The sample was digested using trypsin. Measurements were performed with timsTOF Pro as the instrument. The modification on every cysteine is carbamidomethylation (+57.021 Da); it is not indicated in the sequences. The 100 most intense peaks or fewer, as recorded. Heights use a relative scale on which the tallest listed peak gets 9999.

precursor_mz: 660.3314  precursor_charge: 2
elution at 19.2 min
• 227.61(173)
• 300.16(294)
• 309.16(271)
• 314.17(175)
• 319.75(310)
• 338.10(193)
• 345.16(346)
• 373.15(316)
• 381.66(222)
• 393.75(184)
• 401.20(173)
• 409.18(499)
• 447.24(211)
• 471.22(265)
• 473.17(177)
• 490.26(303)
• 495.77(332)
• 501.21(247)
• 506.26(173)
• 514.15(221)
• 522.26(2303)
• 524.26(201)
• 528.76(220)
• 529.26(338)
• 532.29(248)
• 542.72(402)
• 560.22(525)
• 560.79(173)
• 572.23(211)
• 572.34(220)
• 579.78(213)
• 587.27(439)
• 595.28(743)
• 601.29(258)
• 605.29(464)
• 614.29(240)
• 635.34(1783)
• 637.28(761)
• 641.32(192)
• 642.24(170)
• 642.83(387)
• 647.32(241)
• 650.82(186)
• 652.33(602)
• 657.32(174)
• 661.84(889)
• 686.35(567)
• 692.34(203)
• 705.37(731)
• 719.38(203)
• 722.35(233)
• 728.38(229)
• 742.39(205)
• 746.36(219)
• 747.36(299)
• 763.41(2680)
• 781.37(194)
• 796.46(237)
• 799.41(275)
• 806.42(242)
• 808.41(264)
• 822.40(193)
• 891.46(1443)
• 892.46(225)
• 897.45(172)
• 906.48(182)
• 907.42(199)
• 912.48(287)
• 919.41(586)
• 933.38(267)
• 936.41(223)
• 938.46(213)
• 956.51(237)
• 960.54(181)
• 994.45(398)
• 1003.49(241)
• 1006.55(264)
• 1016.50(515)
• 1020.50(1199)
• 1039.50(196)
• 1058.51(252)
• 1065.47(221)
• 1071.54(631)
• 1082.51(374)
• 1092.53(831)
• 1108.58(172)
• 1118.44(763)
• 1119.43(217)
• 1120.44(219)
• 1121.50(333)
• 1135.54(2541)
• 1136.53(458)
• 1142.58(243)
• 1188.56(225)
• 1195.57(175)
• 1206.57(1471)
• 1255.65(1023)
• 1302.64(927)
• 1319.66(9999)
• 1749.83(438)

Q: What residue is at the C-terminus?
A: Lysine, i.e. K.

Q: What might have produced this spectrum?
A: IADEQQLLM[+15.9949]DK
Estimated confidence: near certain, 99%
Lower-ranked matches: none in contention

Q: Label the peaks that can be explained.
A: 522.26 [y4], 635.34 [y5], 763.41 [y6], 891.46 [y7], 1020.50 [y8], 1135.54 [y9], 1206.57 [y10], 300.16 [b3], 1058.51 [b9], 956.51 [y8-CH4SO], 1003.49 [y8-NH3], 1071.54 [y9-CH4SO], 1142.58 [y10-CH4SO], 1188.56 [y10-H2O], 595.28 [y10-NH3++], 781.37 [b7-NH3], 1319.66 [precursor], 1136.53 [y9 13C]

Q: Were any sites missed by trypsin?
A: No.

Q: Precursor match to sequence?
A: m/z (calc) = 660.3292; error = +3.3 ppm.